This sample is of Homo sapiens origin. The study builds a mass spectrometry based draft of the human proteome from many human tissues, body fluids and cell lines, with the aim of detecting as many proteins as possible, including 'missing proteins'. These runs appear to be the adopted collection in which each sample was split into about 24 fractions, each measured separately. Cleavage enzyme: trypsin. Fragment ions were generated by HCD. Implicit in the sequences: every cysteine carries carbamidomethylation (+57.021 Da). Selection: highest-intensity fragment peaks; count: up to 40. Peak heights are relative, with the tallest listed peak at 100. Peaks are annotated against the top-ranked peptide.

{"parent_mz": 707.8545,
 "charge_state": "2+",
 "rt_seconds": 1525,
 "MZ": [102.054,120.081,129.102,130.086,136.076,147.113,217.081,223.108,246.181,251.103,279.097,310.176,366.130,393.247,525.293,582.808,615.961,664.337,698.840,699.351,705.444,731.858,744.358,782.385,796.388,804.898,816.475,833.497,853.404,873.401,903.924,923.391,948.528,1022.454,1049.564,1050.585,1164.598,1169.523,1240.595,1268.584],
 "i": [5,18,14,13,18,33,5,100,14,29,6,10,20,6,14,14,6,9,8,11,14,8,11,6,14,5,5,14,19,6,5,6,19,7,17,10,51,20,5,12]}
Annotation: {"147.113": "y1", "246.181": "y2", "393.247": "y3", "705.444": "y6", "833.497": "y7", "948.528": "y8", "1049.564": "y9", "525.293": "y9^2+", "1164.598": "y10", "582.808": "y10^2+", "664.337": "y11^2+", "251.103": "b2", "366.130": "b3", "923.391": "b8", "1022.454": "b9", "1169.523": "b10", "1268.584": "b11", "129.102": "y1-H2O", "130.086": "y1-NH3", "816.475": "y7-NH3", "223.108": "a2", "1240.595": "a11", "698.840": "precursor-H2O^2+", "217.081": "internal-DT", "279.097": "internal-YD", "120.081": "immonium F", "136.076": "immonium Y"}
Peptide matches:
1. SYDTDQGRVFVK (confidence 99%)
Modified residues: none; Monoisotopic mass: 1413.6888 Da; Precursor error: +4.0 ppm; Share of listed intensity explained: 81%; Bonds covered: 10 of 11; Protein match: Ketosamine-3-kinase (FN3KRP, Q9HA64); Order taken from the database: G7-R8